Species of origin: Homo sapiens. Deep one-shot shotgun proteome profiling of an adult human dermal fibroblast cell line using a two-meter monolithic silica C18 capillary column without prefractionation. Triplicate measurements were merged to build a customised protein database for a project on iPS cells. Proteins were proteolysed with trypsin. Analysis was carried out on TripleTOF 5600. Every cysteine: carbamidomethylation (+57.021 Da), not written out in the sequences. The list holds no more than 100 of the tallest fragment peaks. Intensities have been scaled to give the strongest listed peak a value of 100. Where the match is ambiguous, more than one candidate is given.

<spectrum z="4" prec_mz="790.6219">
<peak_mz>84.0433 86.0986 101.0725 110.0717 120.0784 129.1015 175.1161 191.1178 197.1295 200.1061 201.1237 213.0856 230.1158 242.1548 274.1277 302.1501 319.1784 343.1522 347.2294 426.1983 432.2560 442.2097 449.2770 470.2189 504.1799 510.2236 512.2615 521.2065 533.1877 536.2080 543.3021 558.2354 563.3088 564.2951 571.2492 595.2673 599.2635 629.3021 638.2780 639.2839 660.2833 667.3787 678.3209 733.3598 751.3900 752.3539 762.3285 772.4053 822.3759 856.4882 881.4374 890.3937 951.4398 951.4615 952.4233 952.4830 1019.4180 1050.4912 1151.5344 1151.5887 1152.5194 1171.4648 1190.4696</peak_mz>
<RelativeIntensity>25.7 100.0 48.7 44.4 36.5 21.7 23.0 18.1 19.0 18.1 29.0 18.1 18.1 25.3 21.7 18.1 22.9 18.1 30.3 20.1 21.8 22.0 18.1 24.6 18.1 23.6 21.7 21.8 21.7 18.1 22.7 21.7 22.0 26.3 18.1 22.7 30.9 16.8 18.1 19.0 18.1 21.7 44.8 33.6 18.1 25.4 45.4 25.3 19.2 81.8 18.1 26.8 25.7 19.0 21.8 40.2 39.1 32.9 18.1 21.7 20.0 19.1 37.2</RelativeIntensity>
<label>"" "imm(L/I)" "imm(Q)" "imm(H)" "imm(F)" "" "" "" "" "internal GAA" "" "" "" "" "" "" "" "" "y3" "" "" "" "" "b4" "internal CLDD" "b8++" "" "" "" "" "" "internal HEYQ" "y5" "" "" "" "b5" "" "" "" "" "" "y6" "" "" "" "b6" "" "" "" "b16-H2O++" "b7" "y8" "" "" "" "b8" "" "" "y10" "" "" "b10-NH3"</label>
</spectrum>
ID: GQFHEYQESTIGAAFLTQTVCLDDTTVK, 90%
Formula: C138H211N35O48S | Bond coverage: 10 of 27 | Organism: Homo sapiens | Neutral mass: 3158.458 Da | Residues whose order the peaks leave open: G1-H4, S9-Q18, T19-V20, C21-L22, D24-T25, T26-K28